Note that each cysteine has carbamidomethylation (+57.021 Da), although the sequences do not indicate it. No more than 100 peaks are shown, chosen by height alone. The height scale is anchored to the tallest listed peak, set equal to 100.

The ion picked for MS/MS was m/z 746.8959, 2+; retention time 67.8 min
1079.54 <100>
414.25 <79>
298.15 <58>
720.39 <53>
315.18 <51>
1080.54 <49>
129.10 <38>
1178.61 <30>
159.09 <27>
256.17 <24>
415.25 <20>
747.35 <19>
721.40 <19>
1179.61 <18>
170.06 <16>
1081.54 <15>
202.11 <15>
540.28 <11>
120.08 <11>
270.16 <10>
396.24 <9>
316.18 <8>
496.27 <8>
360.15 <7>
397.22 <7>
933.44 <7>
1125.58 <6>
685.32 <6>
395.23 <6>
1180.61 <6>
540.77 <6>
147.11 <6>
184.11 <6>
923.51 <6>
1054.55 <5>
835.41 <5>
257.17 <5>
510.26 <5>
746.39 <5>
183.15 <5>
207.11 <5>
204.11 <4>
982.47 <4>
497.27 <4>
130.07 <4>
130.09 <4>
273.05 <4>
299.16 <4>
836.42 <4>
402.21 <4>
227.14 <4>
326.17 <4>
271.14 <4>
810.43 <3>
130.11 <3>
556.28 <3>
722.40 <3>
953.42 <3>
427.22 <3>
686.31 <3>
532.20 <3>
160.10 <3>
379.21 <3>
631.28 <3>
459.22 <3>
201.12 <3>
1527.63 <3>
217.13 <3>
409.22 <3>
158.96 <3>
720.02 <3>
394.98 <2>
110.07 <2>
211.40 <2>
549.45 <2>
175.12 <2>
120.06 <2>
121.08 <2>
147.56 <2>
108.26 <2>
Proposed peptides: {"WKVPFDPLDTFK": 0.99}
Elemental formula: C74H105N15O18 | Monoisotopic mass: 1491.7762 Da | Precursor error: +0.7 ppm | Explained intensity: 74% | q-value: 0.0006 | Measured neutral mass: 1491.777 Da
Peak assignments:
120.08,immonium F
121.08,immonium F iso1
129.10,y1-H2O+
130.09,y1-NH3+
130.11,y1-H2O+ iso1
147.11,y1+
159.09,immonium W
160.10,immonium W iso1
298.15,b2-NH3+
299.16,b2-NH3+ iso1
315.18,b2+
316.18,b2+ iso1
326.17,internal DPL
360.15,internal PFD
395.23,y3+
396.24,b3-H2O+
397.22,b3-NH3+
414.25,b3+
415.25,b3+ iso1
427.22,b7-NH3++
459.22,internal VPFD
510.26,y4+
540.28,y9++
685.32,internal PFDPLD
720.39,y6+
721.40,y6+ iso1
722.40,y6+ iso2
835.41,y7+
836.42,y7+ iso1
1079.54,y9+
1080.54,y9+ iso1
1081.54,y9+ iso2
1178.61,y10+
1179.61,y10+ iso1
1180.61,y10+ iso2

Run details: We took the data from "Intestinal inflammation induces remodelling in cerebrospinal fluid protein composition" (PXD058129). Biological source: Mus musculus. Digestion was done with trypsin. MS instrument: Q Exactive.